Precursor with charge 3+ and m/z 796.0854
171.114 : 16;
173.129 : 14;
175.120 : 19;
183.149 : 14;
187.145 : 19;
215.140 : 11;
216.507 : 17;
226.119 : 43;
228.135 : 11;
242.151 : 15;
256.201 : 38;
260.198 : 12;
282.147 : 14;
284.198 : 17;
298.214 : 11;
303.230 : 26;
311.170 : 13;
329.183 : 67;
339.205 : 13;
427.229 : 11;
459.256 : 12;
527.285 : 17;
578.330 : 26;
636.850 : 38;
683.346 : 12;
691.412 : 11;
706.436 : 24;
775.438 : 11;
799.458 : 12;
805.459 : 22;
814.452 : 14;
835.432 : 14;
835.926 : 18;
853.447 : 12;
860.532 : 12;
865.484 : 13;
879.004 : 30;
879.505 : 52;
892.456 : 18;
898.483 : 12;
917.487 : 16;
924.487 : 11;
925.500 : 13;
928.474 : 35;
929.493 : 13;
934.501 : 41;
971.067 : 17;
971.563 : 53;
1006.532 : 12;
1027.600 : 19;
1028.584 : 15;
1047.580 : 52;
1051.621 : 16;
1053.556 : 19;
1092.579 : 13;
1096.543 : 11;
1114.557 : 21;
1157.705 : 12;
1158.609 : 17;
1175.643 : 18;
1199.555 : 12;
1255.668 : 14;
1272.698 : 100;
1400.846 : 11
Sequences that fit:
1. K[Propionyl]VNESSLNWPQLENIGNFIK	70%
2. [Propionyl]-KVNESSLNWPQLENIGNFIK	15%
Same sequence; the site is what is uncertain.
Observed mass: 2385.234 Da
Labelled peaks (first sequence):
1272.698: y11
1047.580: y9
934.501: y8
636.850: y11^2
256.201: a2
928.474: b8
578.330: y5
805.459: y7
1114.557: b9
1175.643: y10
527.285: b4
1158.609: y10-17
284.198: b2
1255.668: y11-17
339.205: internal PQL
260.198: y2
691.412: y6
1096.543: b9-18

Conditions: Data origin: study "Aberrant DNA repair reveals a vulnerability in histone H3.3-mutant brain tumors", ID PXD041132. The biological material was derived from Homo sapiens. Experimental condition: strain: U2OS; material: cells (histone gel bands from total extract). Enzyme used for proteolysis: trypsin. Peptides were fragmented with HCD and the spectra were recorded on Q Exactive HF.